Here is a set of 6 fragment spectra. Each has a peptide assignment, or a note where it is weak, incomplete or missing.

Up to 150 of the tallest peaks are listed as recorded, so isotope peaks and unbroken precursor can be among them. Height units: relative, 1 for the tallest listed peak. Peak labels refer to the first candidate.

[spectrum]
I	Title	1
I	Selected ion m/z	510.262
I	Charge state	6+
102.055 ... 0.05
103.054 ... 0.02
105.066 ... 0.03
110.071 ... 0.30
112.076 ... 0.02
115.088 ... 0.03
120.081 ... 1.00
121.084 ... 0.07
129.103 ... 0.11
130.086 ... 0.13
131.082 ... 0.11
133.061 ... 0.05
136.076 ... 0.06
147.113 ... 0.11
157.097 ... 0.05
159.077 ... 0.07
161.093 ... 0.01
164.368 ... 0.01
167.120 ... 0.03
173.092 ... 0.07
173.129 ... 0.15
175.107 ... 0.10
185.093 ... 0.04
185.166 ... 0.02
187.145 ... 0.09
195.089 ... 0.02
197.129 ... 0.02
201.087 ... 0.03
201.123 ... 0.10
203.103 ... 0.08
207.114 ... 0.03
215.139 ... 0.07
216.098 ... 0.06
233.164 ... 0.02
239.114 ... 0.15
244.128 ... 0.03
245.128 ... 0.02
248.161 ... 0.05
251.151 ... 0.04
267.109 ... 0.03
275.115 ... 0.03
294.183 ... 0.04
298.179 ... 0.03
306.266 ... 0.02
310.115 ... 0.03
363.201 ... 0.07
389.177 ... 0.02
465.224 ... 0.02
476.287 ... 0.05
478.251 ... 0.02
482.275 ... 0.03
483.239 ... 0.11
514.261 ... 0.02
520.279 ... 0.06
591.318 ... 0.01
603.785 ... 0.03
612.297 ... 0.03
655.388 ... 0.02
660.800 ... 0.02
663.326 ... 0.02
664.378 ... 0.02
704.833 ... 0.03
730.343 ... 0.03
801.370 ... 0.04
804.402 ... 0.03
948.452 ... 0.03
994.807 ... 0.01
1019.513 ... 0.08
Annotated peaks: 147.11 -> y1, 248.16 -> y2, 514.26 -> y4, 730.34 -> y6, 801.37 -> y7, 948.45 -> y8, 363.20 -> b3, 476.29 -> b4, 664.38 -> b6, 129.10 -> y1-H2O, 130.09 -> y1-NH3, 1019.51 -> precursor+++, 131.08 -> int(SA-CO), 159.08 -> int(SA), 173.09 -> int(AE-CO), 173.13 -> int(SI-CO), 187.15 -> int(LT-CO), 195.09 -> int(HG), 197.13 -> int(LT-H2O), 201.09 -> int(AE), 201.12 -> int(SI), 215.14 -> int(LT), 239.11 -> int(HT), 251.15 -> int(IH), 267.11 -> int(EH), 310.12 -> int(HGD), 102.06 -> immonium E, 110.07 -> immonium H, 120.08 -> immonium F, 121.08 -> immonium F isotope
Top hit: KSFLTSAETLIHGDLHTGSIFASEHETK
Confidence in the match: highly likely, 90%
Elemental formula: C135H210N36O45; Theoretical neutral mass: 3055.5251 Da

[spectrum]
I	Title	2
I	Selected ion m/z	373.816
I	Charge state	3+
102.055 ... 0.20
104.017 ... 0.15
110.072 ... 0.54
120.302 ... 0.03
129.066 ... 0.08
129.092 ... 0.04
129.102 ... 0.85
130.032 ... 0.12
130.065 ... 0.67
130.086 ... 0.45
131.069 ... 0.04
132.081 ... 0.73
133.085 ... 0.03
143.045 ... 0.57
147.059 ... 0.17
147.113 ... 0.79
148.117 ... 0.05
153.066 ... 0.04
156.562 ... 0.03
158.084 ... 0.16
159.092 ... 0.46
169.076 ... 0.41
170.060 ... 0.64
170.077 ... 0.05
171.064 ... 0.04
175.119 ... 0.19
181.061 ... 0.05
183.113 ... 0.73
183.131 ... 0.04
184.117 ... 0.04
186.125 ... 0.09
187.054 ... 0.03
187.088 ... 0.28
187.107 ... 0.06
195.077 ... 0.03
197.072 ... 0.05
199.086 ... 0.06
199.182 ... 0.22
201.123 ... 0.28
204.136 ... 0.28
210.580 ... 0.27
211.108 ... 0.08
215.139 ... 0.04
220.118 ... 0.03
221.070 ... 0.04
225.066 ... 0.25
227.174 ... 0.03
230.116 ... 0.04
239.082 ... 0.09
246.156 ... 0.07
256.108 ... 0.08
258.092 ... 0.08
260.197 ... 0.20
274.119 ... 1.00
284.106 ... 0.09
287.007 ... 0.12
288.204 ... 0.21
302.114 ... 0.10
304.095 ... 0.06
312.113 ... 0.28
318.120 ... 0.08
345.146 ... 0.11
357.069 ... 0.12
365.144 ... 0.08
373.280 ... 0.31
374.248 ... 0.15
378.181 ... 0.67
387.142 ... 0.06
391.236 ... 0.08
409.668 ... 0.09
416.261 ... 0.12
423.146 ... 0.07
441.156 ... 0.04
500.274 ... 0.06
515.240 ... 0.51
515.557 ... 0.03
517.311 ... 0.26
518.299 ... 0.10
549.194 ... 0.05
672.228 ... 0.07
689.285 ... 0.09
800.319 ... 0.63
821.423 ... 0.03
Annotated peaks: 147.11 -> y1, 204.14 -> y2, 378.18 -> y3, 515.24 -> y4, 689.29 -> y5, 345.15 -> y5++, 409.67 -> y6++, 302.11 -> b2, 129.10 -> y1-H2O, 130.09 -> y1-NH3, 186.13 -> y2-H2O, 187.11 -> y2-NH3, 800.32 -> y6-H2O, 284.11 -> b2-H2O, 274.12 -> a2, 423.15 -> int(EC[+71.0371]H-H2O), 441.16 -> int(EC[+71.0371]H), 102.06 -> immonium E, 110.07 -> immonium H, 159.09 -> immonium W, 148.12 -> y1 isotope
Top hit: DWEC[+71.0371]HC[+71.0371]GK
Confidence in the match: highly likely, 90%

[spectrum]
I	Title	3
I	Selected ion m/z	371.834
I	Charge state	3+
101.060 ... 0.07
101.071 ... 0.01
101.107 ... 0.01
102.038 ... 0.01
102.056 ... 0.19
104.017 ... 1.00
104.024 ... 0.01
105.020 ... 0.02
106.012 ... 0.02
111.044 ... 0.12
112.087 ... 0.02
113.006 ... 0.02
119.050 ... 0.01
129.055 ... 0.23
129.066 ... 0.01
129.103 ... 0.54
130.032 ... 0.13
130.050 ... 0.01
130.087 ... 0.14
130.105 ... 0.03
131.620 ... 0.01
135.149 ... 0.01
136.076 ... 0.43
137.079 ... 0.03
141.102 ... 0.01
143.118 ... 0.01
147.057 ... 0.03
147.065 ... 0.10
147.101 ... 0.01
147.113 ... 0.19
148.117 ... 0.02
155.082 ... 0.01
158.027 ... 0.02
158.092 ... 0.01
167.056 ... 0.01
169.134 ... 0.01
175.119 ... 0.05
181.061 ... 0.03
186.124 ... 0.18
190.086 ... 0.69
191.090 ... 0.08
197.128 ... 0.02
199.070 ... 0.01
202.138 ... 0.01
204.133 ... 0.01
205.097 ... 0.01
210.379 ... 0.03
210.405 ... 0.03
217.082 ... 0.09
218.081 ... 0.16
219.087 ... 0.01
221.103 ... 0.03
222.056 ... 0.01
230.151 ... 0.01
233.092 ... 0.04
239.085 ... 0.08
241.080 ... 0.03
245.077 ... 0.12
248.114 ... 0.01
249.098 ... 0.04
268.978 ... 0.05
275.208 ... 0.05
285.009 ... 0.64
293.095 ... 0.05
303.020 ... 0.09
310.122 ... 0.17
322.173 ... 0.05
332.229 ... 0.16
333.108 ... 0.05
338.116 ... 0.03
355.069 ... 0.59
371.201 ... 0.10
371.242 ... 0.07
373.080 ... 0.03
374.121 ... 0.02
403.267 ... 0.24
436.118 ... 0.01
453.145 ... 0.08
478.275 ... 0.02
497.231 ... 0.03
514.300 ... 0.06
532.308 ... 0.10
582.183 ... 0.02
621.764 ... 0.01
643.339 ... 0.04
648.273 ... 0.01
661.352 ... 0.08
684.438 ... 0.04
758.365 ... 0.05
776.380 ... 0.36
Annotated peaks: 147.11 -> y1, 275.21 -> y2, 332.23 -> y3, 403.27 -> y4, 202.14 -> y4++, 532.31 -> y5, 661.35 -> y6, 776.38 -> y7, 338.12 -> b2, 453.15 -> b3, 582.18 -> b4, 129.10 -> y1-H2O, 130.09 -> y1-NH3, 514.30 -> y5-H2O, 643.34 -> y6-H2O, 322.17 -> y6-H2O++, 758.37 -> y7-H2O, 147.06 -> a1, 310.12 -> a2, 374.12 -> int(DEE), 101.11 -> immonium K, 102.06 -> immonium E, 136.08 -> immonium Y, 137.08 -> immonium Y isotope, 148.12 -> y1 isotope
Top hit: C[+71.0371]YDEEAGKK
Confidence in the match: highly likely, 90%

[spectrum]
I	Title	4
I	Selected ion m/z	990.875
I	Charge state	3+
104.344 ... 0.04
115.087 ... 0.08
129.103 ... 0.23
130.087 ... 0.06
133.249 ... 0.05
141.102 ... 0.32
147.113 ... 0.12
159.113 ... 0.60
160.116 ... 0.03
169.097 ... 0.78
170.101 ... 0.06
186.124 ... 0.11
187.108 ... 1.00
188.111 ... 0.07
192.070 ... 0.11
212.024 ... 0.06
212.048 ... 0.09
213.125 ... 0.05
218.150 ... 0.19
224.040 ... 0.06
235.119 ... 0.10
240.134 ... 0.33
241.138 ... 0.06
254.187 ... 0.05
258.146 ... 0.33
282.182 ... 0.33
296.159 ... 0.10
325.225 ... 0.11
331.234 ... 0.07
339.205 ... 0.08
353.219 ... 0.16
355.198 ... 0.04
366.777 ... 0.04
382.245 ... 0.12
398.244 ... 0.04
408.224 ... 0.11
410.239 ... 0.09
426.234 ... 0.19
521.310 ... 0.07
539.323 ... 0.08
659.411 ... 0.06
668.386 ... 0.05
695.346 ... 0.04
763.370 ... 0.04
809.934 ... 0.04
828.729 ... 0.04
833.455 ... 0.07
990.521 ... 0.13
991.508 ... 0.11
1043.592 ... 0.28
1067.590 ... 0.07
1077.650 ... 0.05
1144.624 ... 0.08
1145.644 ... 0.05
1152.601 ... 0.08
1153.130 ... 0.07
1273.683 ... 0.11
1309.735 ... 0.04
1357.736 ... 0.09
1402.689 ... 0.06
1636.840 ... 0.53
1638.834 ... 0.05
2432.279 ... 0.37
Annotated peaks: 147.11 -> y1, 218.15 -> y2, 331.23 -> y3, 659.41 -> y7, 833.46 -> y8, 1043.59 -> y10, 1273.68 -> y12, 1636.84 -> y15, 2432.28 -> y24, 187.11 -> b2, 258.15 -> b3, 355.20 -> b4, 426.23 -> b5, 539.32 -> b6, 129.10 -> y1-H2O, 130.09 -> y1-NH3, 169.10 -> b2-H2O, 240.13 -> b3-H2O, 408.22 -> b5-H2O, 521.31 -> b6-H2O, 159.11 -> a2, 235.12 -> int(PH), 282.18 -> int(PAL), 339.21 -> int(VAPA), 353.22 -> int(APAL), 410.24 -> int(PALGA), 160.12 -> a2 isotope, 170.10 -> b2-H2O isotope, 188.11 -> b2 isotope, 241.14 -> b3-H2O isotope
Top hit: SVAPALGAGNGVVLKPHEETPIC[+71.0371]GGTLIAK
Confidence in the match: highly likely, 90%

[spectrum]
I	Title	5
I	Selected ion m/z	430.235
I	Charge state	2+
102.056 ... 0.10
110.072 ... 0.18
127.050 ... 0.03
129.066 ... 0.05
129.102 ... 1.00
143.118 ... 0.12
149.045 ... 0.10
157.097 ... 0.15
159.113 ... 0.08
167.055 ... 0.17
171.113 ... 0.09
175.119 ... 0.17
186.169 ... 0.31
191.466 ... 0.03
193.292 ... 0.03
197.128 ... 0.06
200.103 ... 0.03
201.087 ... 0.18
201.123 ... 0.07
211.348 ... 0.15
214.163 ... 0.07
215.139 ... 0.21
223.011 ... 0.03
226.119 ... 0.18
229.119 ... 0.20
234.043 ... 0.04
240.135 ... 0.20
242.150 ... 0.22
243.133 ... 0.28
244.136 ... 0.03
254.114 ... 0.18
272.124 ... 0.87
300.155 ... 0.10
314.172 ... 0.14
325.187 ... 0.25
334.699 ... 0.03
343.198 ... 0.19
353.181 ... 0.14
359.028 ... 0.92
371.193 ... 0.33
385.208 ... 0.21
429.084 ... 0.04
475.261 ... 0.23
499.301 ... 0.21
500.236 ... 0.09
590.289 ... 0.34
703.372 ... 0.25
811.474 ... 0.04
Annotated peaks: 175.12 -> y1, 475.26 -> y4, 590.29 -> y5, 703.37 -> y6, 157.10 -> b2, 385.21 -> b4, 129.10 -> a2
Top hit: GVIDNSVR
Confidence in the match: more likely than not, 65%

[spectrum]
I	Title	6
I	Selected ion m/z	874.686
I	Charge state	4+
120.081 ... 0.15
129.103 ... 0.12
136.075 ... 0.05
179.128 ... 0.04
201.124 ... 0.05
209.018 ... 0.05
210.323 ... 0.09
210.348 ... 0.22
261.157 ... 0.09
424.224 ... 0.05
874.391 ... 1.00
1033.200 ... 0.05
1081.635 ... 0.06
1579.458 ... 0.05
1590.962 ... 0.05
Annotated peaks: 261.16 -> y2, 201.12 -> b2, 129.10 -> y1-H2O, 120.08 -> immonium F
Top hit: VTNRGRMFAKPAPEDIISELFTDASEDLMNK
Confidence in the match: about even, 60%

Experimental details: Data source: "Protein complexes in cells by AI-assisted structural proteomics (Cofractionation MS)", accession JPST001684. The material is from Bacillus subtilis subsp. subtilis str. 168. Cleaved with trypsin. Measured on Q Exactive.